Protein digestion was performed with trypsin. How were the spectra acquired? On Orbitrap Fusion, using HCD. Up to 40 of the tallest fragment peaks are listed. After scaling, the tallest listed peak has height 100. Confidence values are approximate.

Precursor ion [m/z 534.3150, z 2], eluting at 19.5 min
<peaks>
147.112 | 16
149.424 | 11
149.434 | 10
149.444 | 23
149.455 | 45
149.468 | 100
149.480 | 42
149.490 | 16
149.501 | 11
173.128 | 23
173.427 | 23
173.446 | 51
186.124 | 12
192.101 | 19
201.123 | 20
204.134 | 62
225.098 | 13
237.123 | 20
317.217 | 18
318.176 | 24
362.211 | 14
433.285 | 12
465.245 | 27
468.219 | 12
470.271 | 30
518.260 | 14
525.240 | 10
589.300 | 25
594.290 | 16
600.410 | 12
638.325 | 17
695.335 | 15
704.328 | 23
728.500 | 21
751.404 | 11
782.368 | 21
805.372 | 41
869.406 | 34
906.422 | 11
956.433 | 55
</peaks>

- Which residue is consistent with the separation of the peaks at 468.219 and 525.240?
  That is a gap of 57.021, so it matches glycine (G) (residue mass 57.021).

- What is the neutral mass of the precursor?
  Using (m/z − 1.00728) × 2, the mass is 1066.615 Da.

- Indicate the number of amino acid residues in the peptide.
  A total of 10 residues.

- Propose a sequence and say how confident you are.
    DSHKGIIIGK	99%

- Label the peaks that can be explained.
  147.112: y1 +K; 204.134: y2 +G; 317.217: y3 +I; 600.410: y6 +GII; 728.500: y7 +K; 433.285: y8^2 +H; 468.219: b4; 525.240: b5 +G; 638.325: b6 +I; 751.404: b7 +I; 186.124: y2-H2O

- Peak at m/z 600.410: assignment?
  The signal at m/z 600.410 corresponds to y6, namely the last 6 residues (GIIIGK), charge 1+.